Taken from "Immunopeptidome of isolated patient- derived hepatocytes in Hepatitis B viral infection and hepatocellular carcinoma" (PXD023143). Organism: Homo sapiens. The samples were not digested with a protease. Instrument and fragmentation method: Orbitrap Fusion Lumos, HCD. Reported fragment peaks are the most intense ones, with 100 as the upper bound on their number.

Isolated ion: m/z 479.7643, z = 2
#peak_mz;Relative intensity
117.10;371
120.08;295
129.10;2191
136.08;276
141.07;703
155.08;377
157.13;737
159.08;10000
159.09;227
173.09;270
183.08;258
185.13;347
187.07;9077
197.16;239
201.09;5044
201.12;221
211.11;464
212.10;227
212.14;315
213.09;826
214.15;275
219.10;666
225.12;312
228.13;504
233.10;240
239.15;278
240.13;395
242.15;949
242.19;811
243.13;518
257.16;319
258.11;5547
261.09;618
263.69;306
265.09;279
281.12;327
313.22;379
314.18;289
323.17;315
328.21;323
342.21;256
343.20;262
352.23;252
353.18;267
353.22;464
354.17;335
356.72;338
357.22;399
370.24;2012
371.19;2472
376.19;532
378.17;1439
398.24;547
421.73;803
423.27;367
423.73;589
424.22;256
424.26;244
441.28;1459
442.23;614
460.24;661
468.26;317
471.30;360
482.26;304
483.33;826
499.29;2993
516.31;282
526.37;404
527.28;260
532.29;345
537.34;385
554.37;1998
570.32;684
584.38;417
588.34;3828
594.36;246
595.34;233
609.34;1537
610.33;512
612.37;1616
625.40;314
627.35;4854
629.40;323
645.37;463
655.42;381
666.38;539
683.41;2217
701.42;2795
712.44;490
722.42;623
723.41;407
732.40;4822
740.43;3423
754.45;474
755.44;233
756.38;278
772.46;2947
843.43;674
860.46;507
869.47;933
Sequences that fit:
1) DAALKQLEA	0.99
Mods: none; Molecular formula: C41H71N11O15; Calculated mass: 957.5131 Da; Matched intensity: 69%; Bonds covered: 7 of 8; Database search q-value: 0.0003; Observed mass: 957.514 Da
Fragment ions: 157.13 is internal-AL-28, 159.08 is a2, 185.13 is internal-AL, 187.07 is b2, 201.09 is y2-18, 214.15 is internal-QL-28, 219.10 is y2, 225.12 is internal-LE-18, 242.15 is internal-QL, 242.19 is internal-LK, 243.13 is internal-LE, 257.16 is internal-KQ, 258.11 is b3, 313.22 is internal-ALK, 314.18 is b6(2+), 342.21 is y6-18(2+), 343.20 is a4, 353.18 is b4-18, 370.24 is internal-LKQ, 371.19 is b4, 441.28 is internal-ALKQ, 442.23 is y4-18, 460.24 is y4, 471.30 is a5, 482.26 is b5-17, 483.33 is internal-LKQL, 499.29 is b5, 570.32 is y5-18, 588.34 is y5, 609.34 is b6-18, 627.35 is b6, 683.41 is y6-18, 701.42 is y6, 712.44 is a7, 722.42 is b7-18, 723.41 is b7-17, 740.43 is b7, 754.45 is y7-18, 772.46 is y7, 869.47 is b8